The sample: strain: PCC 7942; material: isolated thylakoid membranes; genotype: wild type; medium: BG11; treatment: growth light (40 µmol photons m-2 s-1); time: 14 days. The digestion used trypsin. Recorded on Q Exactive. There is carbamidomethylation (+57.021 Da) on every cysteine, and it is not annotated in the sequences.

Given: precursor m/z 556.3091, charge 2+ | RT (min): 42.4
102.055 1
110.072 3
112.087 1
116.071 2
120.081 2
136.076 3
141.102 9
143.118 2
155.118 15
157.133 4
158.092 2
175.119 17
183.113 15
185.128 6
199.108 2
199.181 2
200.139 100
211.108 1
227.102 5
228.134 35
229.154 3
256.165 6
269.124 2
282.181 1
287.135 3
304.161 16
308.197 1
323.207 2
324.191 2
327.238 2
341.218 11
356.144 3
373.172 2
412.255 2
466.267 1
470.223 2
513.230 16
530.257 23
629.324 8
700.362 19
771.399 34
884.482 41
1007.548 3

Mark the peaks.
[(102.055, "imm E"), (112.087, "imm R-NH3"), (157.133, "int LA-CO"), (158.092, "y1-NH3"), (175.119, "y1"), (185.128, "int LA"), (199.108, "int PE-CO"), (200.139, "a2"), (211.108, "b2-NH3"), (227.102, "int PE"), (228.134, "b2"), (256.165, "int LAA"), (287.135, "y2-NH3"), (304.161, "y2"), (323.207, "b3-H2O"), (324.191, "b3-NH3"), (341.218, "b3"), (356.144, "int PEE"), (412.255, "b4"), (466.267, "b5-NH3"), (513.230, "y4-NH3"), (530.257, "y4"), (629.324, "y5"), (700.362, "y6"), (771.399, "y7"), (884.482, "y8")]

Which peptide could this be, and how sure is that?
NILAAVPEER
Posterior probability: 0.99
Runners-up: -

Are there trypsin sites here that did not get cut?
Missed sites: 0.

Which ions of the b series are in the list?
b2, b3 and b4.